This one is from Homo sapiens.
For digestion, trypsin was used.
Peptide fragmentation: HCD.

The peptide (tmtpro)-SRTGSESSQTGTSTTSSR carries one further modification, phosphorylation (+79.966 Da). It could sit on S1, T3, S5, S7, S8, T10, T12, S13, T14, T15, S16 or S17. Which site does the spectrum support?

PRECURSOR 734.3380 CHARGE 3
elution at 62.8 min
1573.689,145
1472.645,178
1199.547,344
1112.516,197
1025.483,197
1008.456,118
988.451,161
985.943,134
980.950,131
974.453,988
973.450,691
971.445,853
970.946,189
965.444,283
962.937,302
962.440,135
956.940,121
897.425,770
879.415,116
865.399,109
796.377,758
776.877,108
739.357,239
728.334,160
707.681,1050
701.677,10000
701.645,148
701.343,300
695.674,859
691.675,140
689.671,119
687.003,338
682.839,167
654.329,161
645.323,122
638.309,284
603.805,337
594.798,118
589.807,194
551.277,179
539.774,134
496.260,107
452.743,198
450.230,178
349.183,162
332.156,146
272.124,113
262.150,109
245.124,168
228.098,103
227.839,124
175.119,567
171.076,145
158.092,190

Site assignment: S1 ((tmtpro)-S(ph)RTGSESSQTGTSTTSSR). S1, not T3, is consistent with y17²⁺ at 865.399 and y16 at 1573.689. The ions y17²⁺ at 865.399, y15 at 1472.645 and y16 at 1573.689 fit S1 and not S5. Take y12 at 1199.547, y15 at 1472.645 and y16 at 1573.689: this evidence fits S1 and not S7.

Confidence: 95%
Ion assignments: 158.092 y1-NH3 | 175.119 y1 | 245.124 y2-NH3 | 262.150 y2 | 332.156 y3-NH3 | 349.183 y3 | 450.230 y4 | 452.743 b6-H3PO4²⁺ | 496.260 b7-H3PO4²⁺ | 539.774 b8-H3PO4²⁺ | 551.277 y5 | 603.805 b9-H3PO4²⁺ | 638.309 y6 | 654.329 b10-H3PO4²⁺ | 682.839 b11-H3PO4²⁺ | 701.677 p-H3PO4³⁺ | 728.334 p-H2O³⁺ | 739.357 y7 | 776.877 b13-H3PO4²⁺ | 796.377 y8 | 865.399 y17²⁺ | 879.415 y9-H2O | 897.425 y9 | 1008.456 y10-NH3 | 1025.483 y10 | 1112.516 y11 | 1199.547 y12 | 1472.645 y15 | 1573.689 y16